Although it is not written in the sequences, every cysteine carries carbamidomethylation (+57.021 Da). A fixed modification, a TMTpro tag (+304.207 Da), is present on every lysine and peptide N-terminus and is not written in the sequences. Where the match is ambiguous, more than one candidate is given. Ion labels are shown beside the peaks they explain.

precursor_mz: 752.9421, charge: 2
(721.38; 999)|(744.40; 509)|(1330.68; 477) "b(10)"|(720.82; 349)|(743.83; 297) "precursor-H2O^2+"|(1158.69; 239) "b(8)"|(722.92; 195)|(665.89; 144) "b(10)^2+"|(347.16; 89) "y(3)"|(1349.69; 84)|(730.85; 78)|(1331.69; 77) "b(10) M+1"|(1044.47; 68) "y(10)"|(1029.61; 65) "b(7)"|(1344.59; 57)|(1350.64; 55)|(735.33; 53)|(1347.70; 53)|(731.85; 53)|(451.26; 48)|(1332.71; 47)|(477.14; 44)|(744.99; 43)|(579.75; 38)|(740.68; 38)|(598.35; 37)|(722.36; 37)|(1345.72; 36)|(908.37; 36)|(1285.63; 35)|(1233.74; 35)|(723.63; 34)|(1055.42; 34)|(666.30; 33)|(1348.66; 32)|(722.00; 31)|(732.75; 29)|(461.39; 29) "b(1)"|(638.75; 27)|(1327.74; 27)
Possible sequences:
  RAIVTLAEGDR: high
Molecular formula: C58[13C]7H114N18[15N]2O20; Calculated mass: 1503.8694 Da; Error: +0.2 ppm; Matched intensity: 32%; Bonds covered: 4 of 10; Source protein: Large ribosomal subunit protein uL23 (rplW, A0A291QEF4); Residues: 121-131; Organism: Streptomyces formicae; Order not fixed by the main ion series: A2-A7, G9-D10

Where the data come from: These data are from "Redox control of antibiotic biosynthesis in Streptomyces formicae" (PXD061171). Origin (species): Streptomyces formicae. Proteolysis: trypsin. Recorded with CID fragmentation (instrument: Orbitrap Eclipse). Fragment tolerance: 0.5 m/z.